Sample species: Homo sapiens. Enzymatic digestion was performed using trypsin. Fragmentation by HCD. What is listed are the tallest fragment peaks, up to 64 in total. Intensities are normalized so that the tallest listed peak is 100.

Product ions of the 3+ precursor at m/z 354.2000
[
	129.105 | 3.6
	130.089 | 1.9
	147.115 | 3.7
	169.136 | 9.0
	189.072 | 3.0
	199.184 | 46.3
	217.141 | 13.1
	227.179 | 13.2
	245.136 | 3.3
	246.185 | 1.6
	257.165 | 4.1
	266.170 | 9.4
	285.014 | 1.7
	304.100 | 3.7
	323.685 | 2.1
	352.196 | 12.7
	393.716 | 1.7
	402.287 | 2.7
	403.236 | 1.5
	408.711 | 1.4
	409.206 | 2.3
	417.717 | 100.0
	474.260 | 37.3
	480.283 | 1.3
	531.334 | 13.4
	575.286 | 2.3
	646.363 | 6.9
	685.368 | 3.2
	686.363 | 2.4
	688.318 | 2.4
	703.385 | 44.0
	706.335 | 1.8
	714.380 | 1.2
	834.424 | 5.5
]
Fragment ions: 147.115 -> y1; 246.185 -> y2; 402.287 -> y3; 531.334 -> y4; 266.170 -> y4^2; 646.363 -> y5; 323.685 -> y5^2; 703.385 -> y6; 352.196 -> y6^2; 834.424 -> y7; 417.717 -> y7^2; 474.260 -> y8^2; 227.179 -> b2; 129.105 -> y1-H2O; 130.089 -> y1-NH3; 257.165 -> y4-H2O^2; 685.368 -> y6-H2O; 686.363 -> y6-NH3; 408.711 -> y7-H2O^2; 409.206 -> y7-NH3^2; 199.184 -> a2; 189.072 -> int. MG; 217.141 -> int. LM-CO; 245.136 -> int. LM; 304.100 -> int. MGD
Suggested sequence: LLMGDERVK (high, 99%)
Formula: C45H81N13O14S | Theoretical neutral mass: 1059.5747 Da | Precursor mass error: +3.3 ppm | Cleavages seen: 8 of 8 | Protein: Corepressor interacting with RBPJ 1 (CIR1, Q86X95) | Residues: 57-65 | Protein's organism: Homo sapiens | Observed mass: 1059.578 Da